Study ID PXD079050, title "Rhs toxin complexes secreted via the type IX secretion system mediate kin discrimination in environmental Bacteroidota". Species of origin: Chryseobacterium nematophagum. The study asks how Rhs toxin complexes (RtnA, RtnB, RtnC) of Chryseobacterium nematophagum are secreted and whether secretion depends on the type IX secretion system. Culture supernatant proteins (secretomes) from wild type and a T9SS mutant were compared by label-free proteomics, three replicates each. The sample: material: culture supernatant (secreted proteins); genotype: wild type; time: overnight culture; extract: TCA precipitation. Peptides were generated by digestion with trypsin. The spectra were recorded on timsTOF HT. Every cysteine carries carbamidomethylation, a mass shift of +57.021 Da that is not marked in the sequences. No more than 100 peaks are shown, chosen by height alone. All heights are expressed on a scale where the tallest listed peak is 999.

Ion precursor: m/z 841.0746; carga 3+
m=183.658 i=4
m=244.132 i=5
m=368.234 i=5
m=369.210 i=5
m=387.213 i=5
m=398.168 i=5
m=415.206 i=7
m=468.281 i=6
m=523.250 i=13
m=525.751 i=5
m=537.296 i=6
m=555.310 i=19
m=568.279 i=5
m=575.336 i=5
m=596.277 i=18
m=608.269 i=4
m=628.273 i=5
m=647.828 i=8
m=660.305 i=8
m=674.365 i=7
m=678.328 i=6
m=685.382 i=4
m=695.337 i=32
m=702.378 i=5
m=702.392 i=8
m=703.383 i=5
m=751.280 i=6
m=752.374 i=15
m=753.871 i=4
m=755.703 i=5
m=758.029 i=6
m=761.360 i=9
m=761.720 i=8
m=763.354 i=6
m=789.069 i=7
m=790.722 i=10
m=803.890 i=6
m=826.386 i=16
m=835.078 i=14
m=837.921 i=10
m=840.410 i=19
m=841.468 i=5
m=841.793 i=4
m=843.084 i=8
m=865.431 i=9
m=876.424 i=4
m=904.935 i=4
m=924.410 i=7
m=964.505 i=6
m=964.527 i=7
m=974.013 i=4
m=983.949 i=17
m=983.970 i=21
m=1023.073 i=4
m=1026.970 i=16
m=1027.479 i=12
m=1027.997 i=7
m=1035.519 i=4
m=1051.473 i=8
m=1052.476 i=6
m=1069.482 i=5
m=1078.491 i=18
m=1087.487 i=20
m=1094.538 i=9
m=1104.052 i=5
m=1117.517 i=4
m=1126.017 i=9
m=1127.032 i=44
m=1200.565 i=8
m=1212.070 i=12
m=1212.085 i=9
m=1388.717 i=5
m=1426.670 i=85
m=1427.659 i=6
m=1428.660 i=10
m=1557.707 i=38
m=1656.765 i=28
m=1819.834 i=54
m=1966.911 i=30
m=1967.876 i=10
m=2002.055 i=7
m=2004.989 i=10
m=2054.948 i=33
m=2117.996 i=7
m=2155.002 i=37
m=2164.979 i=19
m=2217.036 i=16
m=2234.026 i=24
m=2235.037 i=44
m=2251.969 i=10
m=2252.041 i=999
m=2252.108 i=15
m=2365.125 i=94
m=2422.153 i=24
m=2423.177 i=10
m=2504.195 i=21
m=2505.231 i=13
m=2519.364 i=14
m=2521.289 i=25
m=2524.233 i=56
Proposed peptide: VGLPTSFYVMPELYYTHFKND (confident)
Calculated mass: 2520.2035 Da | Mass error: -0.6 ppm | Explained intensity: 68% | Cleavages seen: 16 of 20 | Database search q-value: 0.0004 | Peptide ends: one end was not made by the enzyme | Order taken from the database: P11-E12, F18-D21
Ion assignments:
2252.041 → y18
2365.125 → y19
1426.670 → y11
1819.834 → y14
2235.037 → y18-NH3
1557.707 → y12
2155.002 → y17
695.337 → int(PTSFYV)
1966.911 → y15
1656.765 → y13
2234.026 → y18-H2O
2422.153 → y20
1087.487 → y8
555.310 → b6
983.949 → y15++
835.078 → parent-H2O+++
523.250 → y4
761.360 → y6
660.305 → y5
1200.565 → y9
924.410 → y7
537.296 → b6-H2O
964.505 → b9
468.281 → b5
702.378 → b7
1069.482 → y8-H2O
1117.517 → y18-H2O++